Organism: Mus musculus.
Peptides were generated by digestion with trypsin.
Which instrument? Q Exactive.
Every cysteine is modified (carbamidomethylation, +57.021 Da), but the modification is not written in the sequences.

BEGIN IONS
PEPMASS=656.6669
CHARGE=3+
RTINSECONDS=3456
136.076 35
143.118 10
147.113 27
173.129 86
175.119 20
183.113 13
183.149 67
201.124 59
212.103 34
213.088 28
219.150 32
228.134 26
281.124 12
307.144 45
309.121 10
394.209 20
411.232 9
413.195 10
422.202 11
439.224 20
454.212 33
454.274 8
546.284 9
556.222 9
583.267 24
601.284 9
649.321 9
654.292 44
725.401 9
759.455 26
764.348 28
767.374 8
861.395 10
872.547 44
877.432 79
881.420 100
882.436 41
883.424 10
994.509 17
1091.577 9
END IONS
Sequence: VNSHESIPVQMMFLHAK - 45% / another sequence or form - 55%
Measured neutral mass: 1966.979 Da
Fragment matches:
m/z 147.11: y1
m/z 201.12: y2-NH3
m/z 439.22: y7^2
m/z 546.28: b10^2
m/z 654.29: b6
m/z 767.37: b7
m/z 877.43: y7